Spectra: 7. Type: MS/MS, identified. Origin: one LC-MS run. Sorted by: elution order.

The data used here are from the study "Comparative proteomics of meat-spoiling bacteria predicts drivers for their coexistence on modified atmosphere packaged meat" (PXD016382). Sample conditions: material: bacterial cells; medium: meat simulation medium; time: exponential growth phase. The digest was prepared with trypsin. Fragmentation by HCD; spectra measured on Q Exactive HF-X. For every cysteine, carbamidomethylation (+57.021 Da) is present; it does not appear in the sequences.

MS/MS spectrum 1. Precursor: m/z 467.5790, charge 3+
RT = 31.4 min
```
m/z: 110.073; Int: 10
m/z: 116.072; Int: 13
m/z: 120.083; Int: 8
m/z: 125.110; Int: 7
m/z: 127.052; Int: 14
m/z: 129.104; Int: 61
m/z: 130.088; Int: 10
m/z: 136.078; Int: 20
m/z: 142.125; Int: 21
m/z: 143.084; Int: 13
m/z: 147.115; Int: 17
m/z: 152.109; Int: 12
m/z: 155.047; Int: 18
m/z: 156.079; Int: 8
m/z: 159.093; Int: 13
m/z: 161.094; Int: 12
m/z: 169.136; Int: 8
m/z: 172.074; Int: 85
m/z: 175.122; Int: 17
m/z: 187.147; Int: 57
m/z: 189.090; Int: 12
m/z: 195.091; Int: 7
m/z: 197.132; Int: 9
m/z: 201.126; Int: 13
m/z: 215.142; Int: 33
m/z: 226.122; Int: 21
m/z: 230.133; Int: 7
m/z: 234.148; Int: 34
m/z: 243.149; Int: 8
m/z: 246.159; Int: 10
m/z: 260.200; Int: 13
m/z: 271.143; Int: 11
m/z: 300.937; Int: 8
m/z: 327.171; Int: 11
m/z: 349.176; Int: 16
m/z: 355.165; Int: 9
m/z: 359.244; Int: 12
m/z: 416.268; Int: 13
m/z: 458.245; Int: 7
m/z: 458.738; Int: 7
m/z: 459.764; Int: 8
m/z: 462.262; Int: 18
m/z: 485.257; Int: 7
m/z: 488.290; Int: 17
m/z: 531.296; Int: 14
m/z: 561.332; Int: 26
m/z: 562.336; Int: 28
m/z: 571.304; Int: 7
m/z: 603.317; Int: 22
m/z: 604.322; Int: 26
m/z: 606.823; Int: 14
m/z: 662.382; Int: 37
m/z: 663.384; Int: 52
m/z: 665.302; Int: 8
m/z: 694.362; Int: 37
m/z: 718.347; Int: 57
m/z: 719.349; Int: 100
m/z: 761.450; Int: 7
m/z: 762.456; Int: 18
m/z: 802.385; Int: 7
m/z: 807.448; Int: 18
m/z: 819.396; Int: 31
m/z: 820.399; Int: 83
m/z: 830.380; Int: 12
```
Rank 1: STAATHSDQLEIK, 90%
Molecular formula: C58H97N17O23
Peaks accounted for: 110.073 is Imm-H | 129.104 is y1-H2O | 130.088 is y1-NH3 | 147.115 is y1 | 161.094 is a2 | 189.090 is b2 | 260.200 is y2 | 485.257 is y8++ | 571.304 is y10++ | 606.823 is y11++

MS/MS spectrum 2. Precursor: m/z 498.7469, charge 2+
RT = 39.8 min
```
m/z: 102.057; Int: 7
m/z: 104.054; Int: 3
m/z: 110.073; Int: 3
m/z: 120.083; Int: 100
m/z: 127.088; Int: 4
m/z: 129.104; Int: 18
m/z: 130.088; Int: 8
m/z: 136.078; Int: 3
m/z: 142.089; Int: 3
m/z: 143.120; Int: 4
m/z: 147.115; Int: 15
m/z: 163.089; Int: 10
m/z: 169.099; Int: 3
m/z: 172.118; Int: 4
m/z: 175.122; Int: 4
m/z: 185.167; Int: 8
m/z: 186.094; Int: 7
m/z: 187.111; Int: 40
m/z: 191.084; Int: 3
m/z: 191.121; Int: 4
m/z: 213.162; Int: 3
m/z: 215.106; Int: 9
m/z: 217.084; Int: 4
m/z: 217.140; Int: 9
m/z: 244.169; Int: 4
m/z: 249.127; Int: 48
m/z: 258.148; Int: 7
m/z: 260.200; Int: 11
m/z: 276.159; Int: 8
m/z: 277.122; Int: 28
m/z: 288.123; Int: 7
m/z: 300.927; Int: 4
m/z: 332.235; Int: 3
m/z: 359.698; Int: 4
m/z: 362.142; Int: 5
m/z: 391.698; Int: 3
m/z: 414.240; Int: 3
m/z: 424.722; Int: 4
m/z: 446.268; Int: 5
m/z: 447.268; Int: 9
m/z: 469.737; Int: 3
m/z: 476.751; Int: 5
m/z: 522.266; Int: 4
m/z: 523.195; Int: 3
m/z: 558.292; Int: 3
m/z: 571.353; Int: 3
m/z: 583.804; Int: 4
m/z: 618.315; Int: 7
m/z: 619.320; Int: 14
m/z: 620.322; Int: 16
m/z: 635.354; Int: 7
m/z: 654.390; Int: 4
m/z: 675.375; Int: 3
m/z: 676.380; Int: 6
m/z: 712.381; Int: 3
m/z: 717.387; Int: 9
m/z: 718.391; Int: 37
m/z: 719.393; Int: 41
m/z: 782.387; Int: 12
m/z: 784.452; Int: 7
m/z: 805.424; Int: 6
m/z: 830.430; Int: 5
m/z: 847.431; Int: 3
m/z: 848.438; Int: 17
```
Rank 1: DVM(ox)IM(ox)DLK, 99%
Molecular formula: C41H73N9O15S2
Peaks accounted for: 104.054 is Imm-M | 129.104 is y1-H2O | 130.088 is y1-NH3 | 147.115 is y1 | 187.111 is a2 | 215.106 is b2 | 260.200 is y2 | 359.698 is y6-CH4SO++ | 362.142 is b3 | 391.698 is y6++ | 522.266 is y4 | 571.353 is y5-CH4SO | 635.354 is y5 | 718.391 is y6-CH4SO | 782.387 is y6

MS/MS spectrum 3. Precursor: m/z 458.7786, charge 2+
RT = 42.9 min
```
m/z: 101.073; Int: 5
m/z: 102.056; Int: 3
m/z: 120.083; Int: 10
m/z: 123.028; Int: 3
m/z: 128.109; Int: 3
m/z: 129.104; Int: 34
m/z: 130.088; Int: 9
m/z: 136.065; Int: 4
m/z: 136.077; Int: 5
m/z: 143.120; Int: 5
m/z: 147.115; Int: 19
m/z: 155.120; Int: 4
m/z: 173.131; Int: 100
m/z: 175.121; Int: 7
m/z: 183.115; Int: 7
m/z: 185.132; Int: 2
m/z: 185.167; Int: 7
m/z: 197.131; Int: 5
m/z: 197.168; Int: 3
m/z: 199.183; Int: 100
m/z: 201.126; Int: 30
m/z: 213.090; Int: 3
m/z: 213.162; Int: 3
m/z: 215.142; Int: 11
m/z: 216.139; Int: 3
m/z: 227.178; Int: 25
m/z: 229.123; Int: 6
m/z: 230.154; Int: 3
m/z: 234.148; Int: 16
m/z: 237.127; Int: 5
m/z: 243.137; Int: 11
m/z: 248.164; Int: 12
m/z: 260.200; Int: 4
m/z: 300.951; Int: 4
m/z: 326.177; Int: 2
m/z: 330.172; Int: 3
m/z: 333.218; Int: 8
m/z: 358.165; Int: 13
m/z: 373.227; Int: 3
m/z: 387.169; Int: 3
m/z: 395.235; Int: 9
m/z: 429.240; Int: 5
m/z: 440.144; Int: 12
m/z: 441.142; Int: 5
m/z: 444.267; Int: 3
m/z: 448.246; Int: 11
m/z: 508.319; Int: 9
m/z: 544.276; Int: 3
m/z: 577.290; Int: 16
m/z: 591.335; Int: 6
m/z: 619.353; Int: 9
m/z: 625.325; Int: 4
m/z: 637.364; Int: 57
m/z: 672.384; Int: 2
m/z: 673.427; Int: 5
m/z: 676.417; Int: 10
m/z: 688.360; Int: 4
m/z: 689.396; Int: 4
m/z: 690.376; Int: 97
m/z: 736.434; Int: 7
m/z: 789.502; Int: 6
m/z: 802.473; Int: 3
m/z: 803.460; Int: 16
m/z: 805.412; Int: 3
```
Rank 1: LILEDVSK, 99%
Molecular formula: C41H73N9O14
Peaks accounted for: 102.056 is Imm-E | 129.104 is y1-H2O | 130.088 is y1-NH3 | 147.115 is y1 | 199.183 is a2 | 216.139 is y2-H2O | 227.178 is b2 | 234.148 is y2 | 333.218 is y3 | 358.165 is internal LED | 448.246 is y4 | 577.290 is y5 | 690.376 is y6 | 803.460 is y7

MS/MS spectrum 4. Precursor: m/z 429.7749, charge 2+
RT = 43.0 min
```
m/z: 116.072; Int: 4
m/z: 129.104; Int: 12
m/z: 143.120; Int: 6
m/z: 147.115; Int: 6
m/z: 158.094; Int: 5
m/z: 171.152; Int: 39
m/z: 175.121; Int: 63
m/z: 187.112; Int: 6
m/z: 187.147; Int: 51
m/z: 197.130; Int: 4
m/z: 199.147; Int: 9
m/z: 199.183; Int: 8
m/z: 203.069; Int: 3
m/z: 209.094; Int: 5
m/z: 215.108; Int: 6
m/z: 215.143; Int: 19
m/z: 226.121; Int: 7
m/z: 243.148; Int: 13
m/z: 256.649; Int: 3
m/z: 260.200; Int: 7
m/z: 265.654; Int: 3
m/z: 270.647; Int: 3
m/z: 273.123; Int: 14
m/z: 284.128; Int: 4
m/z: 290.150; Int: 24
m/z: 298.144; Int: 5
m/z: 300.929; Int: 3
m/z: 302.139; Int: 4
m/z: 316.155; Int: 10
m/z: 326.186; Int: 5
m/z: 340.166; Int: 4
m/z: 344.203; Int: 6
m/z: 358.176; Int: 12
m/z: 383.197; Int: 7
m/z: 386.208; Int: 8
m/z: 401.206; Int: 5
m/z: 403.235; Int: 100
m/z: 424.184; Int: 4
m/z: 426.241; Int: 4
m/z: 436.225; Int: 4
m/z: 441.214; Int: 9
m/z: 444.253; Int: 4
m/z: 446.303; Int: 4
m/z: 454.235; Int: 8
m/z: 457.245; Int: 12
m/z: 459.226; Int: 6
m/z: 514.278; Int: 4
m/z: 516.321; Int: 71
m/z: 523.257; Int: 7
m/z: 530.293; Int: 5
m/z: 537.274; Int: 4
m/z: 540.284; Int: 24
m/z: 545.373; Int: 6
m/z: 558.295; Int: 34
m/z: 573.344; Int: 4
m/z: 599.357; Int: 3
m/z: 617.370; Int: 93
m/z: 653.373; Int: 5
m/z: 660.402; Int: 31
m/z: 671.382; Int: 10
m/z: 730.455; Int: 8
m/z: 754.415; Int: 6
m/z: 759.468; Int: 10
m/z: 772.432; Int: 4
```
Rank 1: VVDVSVLK, 90%
Molecular formula: C39H71N9O12
Peaks accounted for: 129.104 is y1-H2O | 147.115 is y1 | 171.152 is a2 | 199.147 is b2 | 215.143 is y4-NH3++ | 260.200 is y2 | 446.303 is y4 | 545.373 is y5 | 660.402 is y6 | 759.468 is y7
Apparently also in the isolation window: NKDVTITLIDR (3+, m/z 429.92): 175.121 is y1 | 243.148 is b2 | 290.150 is y2 | 358.176 is b3 | 403.235 is y3 | 457.245 is b4 | 516.321 is y4 | 558.295 is b5 | 617.370 is y5 | 671.382 is b6 | 730.455 is y6 | 772.432 is b7

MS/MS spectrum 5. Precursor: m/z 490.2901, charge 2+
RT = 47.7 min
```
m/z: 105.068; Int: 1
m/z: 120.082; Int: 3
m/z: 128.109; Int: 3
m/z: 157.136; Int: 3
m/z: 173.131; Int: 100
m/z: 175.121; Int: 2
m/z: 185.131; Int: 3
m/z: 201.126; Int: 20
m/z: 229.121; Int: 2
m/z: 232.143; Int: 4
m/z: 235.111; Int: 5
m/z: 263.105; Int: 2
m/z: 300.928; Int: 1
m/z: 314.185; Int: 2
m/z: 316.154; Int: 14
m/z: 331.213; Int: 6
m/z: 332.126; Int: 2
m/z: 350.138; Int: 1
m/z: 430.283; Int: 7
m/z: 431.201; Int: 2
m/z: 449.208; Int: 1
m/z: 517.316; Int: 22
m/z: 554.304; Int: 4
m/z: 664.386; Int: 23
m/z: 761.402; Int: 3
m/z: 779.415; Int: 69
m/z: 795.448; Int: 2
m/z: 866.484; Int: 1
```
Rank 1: LAAAVPYFK, 90%
Molecular formula: C49H74N10O11
Peaks accounted for: 120.082 is Imm-F | 157.136 is a2 | 185.131 is b2 | 554.304 is y4 | 795.448 is y7 | 866.484 is y8

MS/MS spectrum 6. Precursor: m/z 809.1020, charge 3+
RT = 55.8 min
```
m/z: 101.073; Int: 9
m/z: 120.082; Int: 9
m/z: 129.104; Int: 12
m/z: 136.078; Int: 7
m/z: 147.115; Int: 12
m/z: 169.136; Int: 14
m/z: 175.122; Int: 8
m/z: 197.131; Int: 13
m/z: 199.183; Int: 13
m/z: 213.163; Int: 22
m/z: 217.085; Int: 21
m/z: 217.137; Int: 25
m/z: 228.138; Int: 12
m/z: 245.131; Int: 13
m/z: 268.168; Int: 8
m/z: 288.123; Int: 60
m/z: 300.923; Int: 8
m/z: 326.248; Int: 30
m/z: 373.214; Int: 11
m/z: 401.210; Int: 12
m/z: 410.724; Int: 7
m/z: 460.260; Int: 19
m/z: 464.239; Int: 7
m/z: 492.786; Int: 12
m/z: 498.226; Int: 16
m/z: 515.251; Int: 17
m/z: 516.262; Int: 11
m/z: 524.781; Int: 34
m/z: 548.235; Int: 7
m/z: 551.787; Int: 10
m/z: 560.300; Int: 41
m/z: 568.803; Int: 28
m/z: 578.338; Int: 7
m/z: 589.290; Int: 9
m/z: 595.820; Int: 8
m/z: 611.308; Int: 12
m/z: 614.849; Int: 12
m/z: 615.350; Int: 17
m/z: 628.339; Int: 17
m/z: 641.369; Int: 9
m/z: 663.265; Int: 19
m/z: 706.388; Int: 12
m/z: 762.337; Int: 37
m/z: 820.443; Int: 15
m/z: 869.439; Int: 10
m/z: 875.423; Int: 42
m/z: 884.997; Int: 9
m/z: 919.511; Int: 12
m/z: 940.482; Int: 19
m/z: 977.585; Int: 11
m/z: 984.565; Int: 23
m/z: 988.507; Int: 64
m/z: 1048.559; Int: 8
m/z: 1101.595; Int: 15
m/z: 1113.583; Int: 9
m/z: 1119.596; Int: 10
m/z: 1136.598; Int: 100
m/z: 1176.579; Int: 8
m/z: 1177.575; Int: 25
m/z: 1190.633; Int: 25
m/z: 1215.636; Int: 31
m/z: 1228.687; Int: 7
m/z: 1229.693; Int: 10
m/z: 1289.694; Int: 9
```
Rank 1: EIHVVQNVEAAVPVAYELSTEK, 95%
Molecular formula: C108H173N27O36
Peaks accounted for: 101.073 is Imm-Q | 129.104 is y1-H2O | 136.078 is Imm-Y | 147.115 is y1 | 268.168 is internal AVP | 410.724 is b7++ | 460.260 is b8++ | 464.239 is y4 | 516.262 is b9-NH3++ | 524.781 is b9++ | 551.787 is b10-NH3++ | 560.300 is b10++ | 568.803 is y10++ | 578.338 is b5 | 595.820 is b11++ | 820.443 is b7 | 869.439 is y7 | 919.511 is b8 | 940.482 is y8 | 1048.559 is b9 | 1101.595 is b10-H2O | 1119.596 is b10 | 1136.598 is y10 | 1190.633 is b11 | 1289.694 is b12
Apparently also in the isolation window: TDAINILIVDDEER (2+, m/z 808.42): 175.122 is y1 | 217.085 is b2 | 288.123 is b3 | 401.210 is b4 | 515.251 is b5 | 548.235 is y4 | 628.339 is b6 | 663.265 is y5 | 762.337 is y6 | 875.423 is y7 | 988.507 is y8 | 1215.636 is y10

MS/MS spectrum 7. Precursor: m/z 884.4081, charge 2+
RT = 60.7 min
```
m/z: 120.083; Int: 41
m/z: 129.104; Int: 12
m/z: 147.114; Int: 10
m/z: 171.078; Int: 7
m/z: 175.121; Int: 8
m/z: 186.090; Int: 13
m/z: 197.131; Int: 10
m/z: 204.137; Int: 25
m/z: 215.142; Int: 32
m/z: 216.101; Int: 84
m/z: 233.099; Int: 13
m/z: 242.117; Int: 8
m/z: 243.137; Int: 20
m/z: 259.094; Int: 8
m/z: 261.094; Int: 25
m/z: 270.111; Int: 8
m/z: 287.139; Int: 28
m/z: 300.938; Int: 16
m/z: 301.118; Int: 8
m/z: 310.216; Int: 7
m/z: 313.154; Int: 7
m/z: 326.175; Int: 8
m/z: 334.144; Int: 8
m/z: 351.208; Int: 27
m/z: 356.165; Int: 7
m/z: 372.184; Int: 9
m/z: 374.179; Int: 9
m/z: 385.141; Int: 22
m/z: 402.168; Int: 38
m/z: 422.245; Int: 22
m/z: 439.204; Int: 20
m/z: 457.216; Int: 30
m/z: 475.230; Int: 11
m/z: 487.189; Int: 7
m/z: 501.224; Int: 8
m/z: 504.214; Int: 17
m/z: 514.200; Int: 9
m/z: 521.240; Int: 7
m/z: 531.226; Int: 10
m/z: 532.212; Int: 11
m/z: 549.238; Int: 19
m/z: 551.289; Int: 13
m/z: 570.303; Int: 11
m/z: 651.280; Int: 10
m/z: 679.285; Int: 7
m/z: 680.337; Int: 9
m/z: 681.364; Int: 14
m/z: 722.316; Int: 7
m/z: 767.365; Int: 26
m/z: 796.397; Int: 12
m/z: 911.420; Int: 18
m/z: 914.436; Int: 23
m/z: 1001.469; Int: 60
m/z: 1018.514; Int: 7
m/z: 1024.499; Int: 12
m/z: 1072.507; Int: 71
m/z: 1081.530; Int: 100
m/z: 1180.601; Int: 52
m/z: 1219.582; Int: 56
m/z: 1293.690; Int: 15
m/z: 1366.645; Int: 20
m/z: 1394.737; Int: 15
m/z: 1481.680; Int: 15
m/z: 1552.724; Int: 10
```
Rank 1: TNADFFASFSEEAFGK, 99%
Molecular formula: C81H110N18O27
Peaks accounted for: 120.083 is Imm-F | 129.104 is y1-H2O | 147.114 is y1 | 186.090 is internal NA | 204.137 is y2 | 216.101 is b2 | 259.094 is internal EE | 270.111 is b3-NH3 | 287.139 is b3 | 301.118 is internal NAD | 334.144 is internal ADF | 351.208 is y3 | 385.141 is b4-NH3 | 402.168 is b4 | 422.245 is y4 | 521.240 is a5 | 531.226 is b5-H2O | 532.212 is b5-NH3 | 549.238 is b5 | 551.289 is y5 | 679.285 is b6-NH3 | 680.337 is y6 | 767.365 is y7 | 914.436 is y8 | 1001.469 is y9 | 1072.507 is y10 | 1219.582 is y11 | 1366.645 is y12 | 1481.680 is y13 | 1552.724 is y14